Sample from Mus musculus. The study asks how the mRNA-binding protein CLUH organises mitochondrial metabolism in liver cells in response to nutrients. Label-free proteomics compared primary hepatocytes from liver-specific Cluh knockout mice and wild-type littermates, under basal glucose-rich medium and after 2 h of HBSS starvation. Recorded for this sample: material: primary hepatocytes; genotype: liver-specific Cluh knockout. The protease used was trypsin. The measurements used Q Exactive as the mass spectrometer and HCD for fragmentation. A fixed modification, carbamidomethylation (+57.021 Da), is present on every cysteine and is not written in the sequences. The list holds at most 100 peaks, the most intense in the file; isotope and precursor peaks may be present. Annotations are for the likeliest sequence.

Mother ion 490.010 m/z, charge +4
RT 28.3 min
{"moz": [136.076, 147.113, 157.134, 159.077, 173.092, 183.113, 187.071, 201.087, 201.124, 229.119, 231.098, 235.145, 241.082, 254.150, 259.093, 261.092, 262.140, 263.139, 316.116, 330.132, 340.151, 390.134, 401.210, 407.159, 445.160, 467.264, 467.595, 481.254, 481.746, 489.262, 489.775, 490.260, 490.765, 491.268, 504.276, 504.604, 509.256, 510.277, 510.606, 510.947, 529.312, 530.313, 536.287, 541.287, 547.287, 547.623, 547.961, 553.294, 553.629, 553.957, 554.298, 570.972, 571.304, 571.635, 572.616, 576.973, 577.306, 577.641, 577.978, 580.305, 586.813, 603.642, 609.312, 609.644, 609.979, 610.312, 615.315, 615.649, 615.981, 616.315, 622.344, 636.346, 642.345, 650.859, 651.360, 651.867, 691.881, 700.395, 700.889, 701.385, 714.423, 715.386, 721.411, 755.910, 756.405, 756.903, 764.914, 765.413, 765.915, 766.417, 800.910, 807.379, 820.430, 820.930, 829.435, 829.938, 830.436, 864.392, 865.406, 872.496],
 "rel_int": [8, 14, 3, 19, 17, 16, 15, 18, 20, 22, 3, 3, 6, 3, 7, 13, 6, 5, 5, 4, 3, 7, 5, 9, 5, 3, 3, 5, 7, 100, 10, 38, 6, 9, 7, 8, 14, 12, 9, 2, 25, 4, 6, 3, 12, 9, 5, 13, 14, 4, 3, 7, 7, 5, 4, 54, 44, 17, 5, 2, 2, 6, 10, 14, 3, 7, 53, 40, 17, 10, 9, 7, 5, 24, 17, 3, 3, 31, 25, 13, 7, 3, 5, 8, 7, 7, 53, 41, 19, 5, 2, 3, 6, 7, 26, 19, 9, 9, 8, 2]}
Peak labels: 147.11 = y1+ +K, 529.31 = y4+ +PRE, 714.42 = y6+ +GK, 872.50 = y8+ +GT, 650.86 = y12++, 700.40 = y13++ +V, 467.26 = y13+++, 764.91 = y14++ +E, 510.28 = y14+++, 829.44 = y15++ +E, 553.29 = y15+++, 576.97 = y16+++ +A, 615.32 = y17+++ +D, 229.12 = b2+ +LD, 509.26 = b15+++, 642.35 = y12-NH3++, 691.88 = y13-NH3++, 755.91 = y14-H2O++, 820.43 = y15-H2O++, 820.93 = y15-NH3++, 201.12 = a2+, 159.08 = int(GT), 173.09 = int(AE-CO), 187.07 = int(DA), 201.09 = int(AE), 231.10 = int(EE-CO), 241.08 = int(EE-H2O), 259.09 = int(EE), 316.12 = int(DAE), 330.13 = int(AEE), 445.16 = int(DAEE), 467.60 = y13+++ isotope, 530.31 = y4+ isotope, 553.63 = y15+++ isotope, 577.31 = y16+++ isotope, 577.64 = y16+++ 2nd isotope, 577.98 = y16+++ 3rd isotope, 615.65 = y17+++ isotope, 615.98 = y17+++ 2nd isotope, 616.32 = y17+++ 3rd isotope, 651.36 = y12++ isotope, 651.87 = y12++ 2nd isotope, 756.41 = y14-H2O++ isotope, 756.90 = y14-H2O++ 2nd isotope, 765.41 = y14++ isotope, 765.92 = y14++ 2nd isotope, 766.42 = y14++ 3rd isotope, 829.94 = y15++ isotope, 830.44 = y15++ 2nd isotope
Call: LDAEEVSRGQGTGKPREK 0.99
PTMs: none; Chemical formula: C80H137N27O30; Backbone bonds with an ion: 11 of 17; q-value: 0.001; Protein match: NADPH:adrenodoxin oxidoreductase, mitochondrial (Fdxr, Q61578); Location: 464-481